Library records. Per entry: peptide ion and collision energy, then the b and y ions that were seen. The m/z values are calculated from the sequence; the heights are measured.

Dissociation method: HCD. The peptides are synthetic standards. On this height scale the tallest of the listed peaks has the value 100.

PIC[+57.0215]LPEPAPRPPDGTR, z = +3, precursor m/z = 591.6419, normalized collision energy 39
[
175.119 : 41 <y1>
211.144 : 33 <b2>
276.167 : 2 <y2>
321.664 : 5 <y6++>
333.188 : 81 <y3>
371.175 : 50 <b3>
448.241 : 8 <y8++>
483.759 : 2 <y9++>
484.259 : 6 <b4>
532.286 : 100 <y10++>
545.268 : 3 <y5>
596.807 : 3 <y11++>
642.321 : 21 <y6>
645.333 : 80 <y12++>
701.875 : 22 <y13++>
710.354 : 1 <b6>
781.891 : 46 <y14++>
838.433 : 13 <y15++>
878.444 : 17 <b8>
895.474 : 1 <y8>
1063.564 : 3 <y10>
1289.660 : 2 <y12>
]

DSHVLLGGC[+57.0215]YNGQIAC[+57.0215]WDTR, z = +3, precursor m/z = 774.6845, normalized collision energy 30
[
175.119 : 6 <y1>
276.167 : 51 <y2>
340.125 : 16 <b3>
369.155 : 4 <y5++>
391.194 : 4 <y3>
439.194 : 27 <b4>
552.278 : 22 <b5>
577.273 : 16 <y4>
637.285 : 5 <b12++>
665.362 : 29 <b6>
722.383 : 5 <b7>
737.304 : 37 <y5>
779.405 : 8 <b8>
808.341 : 100 <y6>
921.425 : 48 <y7>
939.435 : 26 <b9>
1049.483 : 12 <y8>
1106.505 : 15 <y9>
1401.622 : 5 <b13>
]

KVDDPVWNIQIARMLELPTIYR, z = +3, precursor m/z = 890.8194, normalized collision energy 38
[
175.119 : 61 <y1>
228.171 : 5 <b2>
325.187 : 3 <y5++>
338.182 : 5 <y2>
343.198 : 13 <b3>
458.225 : 17 <b4>
649.367 : 11 <y5>
762.451 : 14 <y6>
802.453 : 4 <y13++>
890.482 : 13 <b15++>
891.493 : 15 <y7>
916.017 : 14 <y15++>
1009.056 : 24 <y16++>
1058.590 : 7 <y17++>
1107.117 : 100 <y18++>
1135.618 : 4 <y9>
1164.630 : 9 <y19++>
1222.144 : 10 <y20++>
]

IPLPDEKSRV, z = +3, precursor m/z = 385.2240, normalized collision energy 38
[
118.086 : 2 <y1>
211.144 : 33 <b2>
245.161 : 2 <y4++>
274.187 : 6 <y2>
309.682 : 6 <y5++>
324.228 : 1 <b3>
361.219 : 53 <y3>
367.196 : 12 <y6++>
415.722 : 54 <y7++>
489.314 : 38 <y4>
618.357 : 82 <y5>
733.384 : 86 <y6>
830.437 : 100 <y7>
943.521 : 5 <y8>
]

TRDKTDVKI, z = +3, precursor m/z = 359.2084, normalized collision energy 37
[
132.102 : 33 <y1>
258.156 : 21 <b2>
260.197 : 36 <y2>
359.180 : 28 <b6++>
373.183 : 45 <b3>
501.278 : 32 <b4>
602.326 : 10 <b5>
717.353 : 100 <b6>
]

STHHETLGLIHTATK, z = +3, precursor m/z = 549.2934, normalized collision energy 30
[
147.113 : 45 <y1>
189.087 : 7 <b2>
248.160 : 24 <y2>
279.156 : 43 <y5++>
319.198 : 11 <y3>
326.146 : 11 <b3>
335.698 : 24 <y6++>
347.151 : 20 <b6++>
392.240 : 7 <y7++>
403.693 : 7 <b7++>
420.245 : 52 <y4>
420.751 : 14 <y8++>
432.204 : 31 <b8++>
463.205 : 13 <b4>
477.293 : 22 <y9++>
488.746 : 28 <b9++>
545.288 : 9 <b10++>
557.304 : 100 <y5>
592.247 : 11 <b5>
660.867 : 70 <y12++>
670.388 : 59 <y6>
693.295 : 33 <b6>
783.472 : 11 <y7>
806.379 : 11 <b7>
840.494 : 70 <y8>
863.401 : 70 <b8>
976.485 : 41 <b9>
]

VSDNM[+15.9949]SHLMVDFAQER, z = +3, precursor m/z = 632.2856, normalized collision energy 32
[
175.119 : 38 <y1>
187.108 : 34 <b2>
304.162 : 9 <y2>
394.156 : 7 <b7++>
432.220 : 15 <y3>
450.698 : 4 <b8++>
503.257 : 36 <y4>
623.306 : 18 <y10++>
650.326 : 66 <y5>
666.822 : 6 <y11++>
740.340 : 19 <y12++>
765.353 : 66 <y6>
787.304 : 5 <b7>
797.361 : 25 <y13++>
854.875 : 41 <y14++>
860.869 : 4 <b15++>
864.421 : 43 <y7>
898.391 : 100 <y15++>
995.461 : 49 <y8>
1031.428 : 7 <b9>
1108.546 : 25 <y9>
1245.604 : 8 <y10>
1332.636 : 4 <y11>
]